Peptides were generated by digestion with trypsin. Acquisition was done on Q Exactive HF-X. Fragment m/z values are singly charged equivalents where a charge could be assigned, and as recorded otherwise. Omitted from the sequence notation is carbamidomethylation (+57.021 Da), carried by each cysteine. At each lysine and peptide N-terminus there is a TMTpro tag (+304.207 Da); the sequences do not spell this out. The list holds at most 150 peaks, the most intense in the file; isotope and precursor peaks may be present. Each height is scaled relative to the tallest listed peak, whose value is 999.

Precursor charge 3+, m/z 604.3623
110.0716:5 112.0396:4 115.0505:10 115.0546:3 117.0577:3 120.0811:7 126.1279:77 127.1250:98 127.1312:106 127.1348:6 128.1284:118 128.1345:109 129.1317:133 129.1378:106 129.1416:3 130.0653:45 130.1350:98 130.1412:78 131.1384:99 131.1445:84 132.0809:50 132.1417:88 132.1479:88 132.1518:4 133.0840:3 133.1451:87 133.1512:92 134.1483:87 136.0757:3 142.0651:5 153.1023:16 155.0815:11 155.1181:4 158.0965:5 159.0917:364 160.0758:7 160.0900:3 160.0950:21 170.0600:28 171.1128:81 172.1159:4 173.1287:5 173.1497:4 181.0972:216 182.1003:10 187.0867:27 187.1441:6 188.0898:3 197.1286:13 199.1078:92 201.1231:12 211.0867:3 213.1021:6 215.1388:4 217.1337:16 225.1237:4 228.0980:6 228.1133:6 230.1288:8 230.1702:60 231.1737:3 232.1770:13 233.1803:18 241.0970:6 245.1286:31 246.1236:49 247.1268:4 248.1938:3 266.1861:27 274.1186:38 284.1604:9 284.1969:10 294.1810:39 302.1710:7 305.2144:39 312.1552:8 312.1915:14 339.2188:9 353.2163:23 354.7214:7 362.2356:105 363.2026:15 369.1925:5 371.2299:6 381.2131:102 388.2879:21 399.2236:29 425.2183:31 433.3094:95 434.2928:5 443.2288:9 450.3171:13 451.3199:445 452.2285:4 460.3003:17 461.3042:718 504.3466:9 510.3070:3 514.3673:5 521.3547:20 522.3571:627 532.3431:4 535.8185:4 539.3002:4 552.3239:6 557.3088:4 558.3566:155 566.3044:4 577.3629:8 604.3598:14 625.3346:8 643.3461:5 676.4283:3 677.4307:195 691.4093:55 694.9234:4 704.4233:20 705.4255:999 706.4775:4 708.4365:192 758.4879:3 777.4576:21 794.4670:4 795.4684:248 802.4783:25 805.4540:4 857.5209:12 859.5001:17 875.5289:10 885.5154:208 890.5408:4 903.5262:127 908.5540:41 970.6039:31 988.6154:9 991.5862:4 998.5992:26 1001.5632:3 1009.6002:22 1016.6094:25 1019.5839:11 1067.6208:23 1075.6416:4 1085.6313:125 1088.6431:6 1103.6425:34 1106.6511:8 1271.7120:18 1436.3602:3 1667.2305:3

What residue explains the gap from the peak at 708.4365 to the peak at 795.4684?
The gap is 87.0319, which matches serine (S), residue mass 87.0320.

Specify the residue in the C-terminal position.
Lysine, i.e. K.

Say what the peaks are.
{"451.3199": "y1 +K", "522.3571": "y2 +A", "708.4365": "y3 +W", "354.7214": "y3++", "795.4684": "y4 +S", "908.5540": "y5 +L", "1009.6002": "y6 +T", "1106.6511": "y7 +P", "362.2356": "b1 +G", "461.3042": "b2 +V", "558.3566": "b3 +P", "705.4255": "b4 +F", "802.4783": "b5 +P", "903.5262": "b6 +T", "1016.6094": "b7 +L", "1103.6425": "b8 +S", "434.2928": "y1-NH3", "504.3466": "y2-H2O", "691.4093": "y3-NH3", "777.4576": "y4-H2O", "890.5408": "y5-H2O", "991.5862": "y6-H2O", "1088.6431": "y7-H2O", "885.5154": "b6-H2O", "998.5992": "b7-H2O", "1085.6313": "b8-H2O", "1271.7120": "b9-H2O", "433.3094": "a2", "677.4307": "a4", "875.5289": "a6", "988.6154": "a7", "1075.6416": "a8", "604.3598": "parent+++", "171.1128": "int. PT-CO", "173.1287": "int. LS-CO", "181.0972": "int. PT-H2O", "187.1441": "int. TL-CO", "197.1286": "int. VP", "199.1078": "int. PT", "201.1231": "int. LS", "215.1388": "int. TL", "217.1337": "int. PF-CO", "245.1286": "int. PF", "246.1236": "int. SW-CO", "274.1186": "int. SW", "284.1604": "int. TLS-H2O", "294.1810": "int. PTL-H2O", "302.1710": "int. TLS", "312.1915": "int. PTL", "399.2236": "int. PTLS", "443.2288": "int. PFPT", "643.3461": "int. PFPTLS", "120.0811": "F immonium", "159.0917": "W immonium", "305.2144": "intact tag", "126.1279": "tag reporter", "127.1250": "tag reporter", "127.1312": "tag reporter", "127.1348": "tag reporter", "128.1284": "tag reporter", "128.1345": "tag reporter", "129.1317": "tag reporter", "129.1378": "tag reporter", "129.1416": "tag reporter", "130.1350": "tag reporter", "130.1412": "tag reporter", "131.1384": "tag reporter", "131.1445": "tag reporter", "132.1417": "tag reporter", "132.1479": "tag reporter", "132.1518": "tag reporter", "133.1451": "tag reporter", "133.1512": "tag reporter", "134.1483": "tag reporter", "160.0950": "W immonium iso1", "172.1159": "int. PT-CO iso1", "182.1003": "int. PT-H2O iso1", "247.1268": "int. SW-CO iso1"}

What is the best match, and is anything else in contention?
GVPFPTLSWAK
Confidence: 99%

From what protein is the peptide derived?
Titin (TTN, A0A9F5I8Y1), residues 15437 to 15447.

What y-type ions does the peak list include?
y1, y2, y3, y4, y5, y6 and y7.

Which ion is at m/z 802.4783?
The peak at m/z 802.4783 belongs to b5, i.e. the first 5 residues (GVPFP), charge 1+.

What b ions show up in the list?
b1, b2, b3, b4, b5, b6, b7 and b8.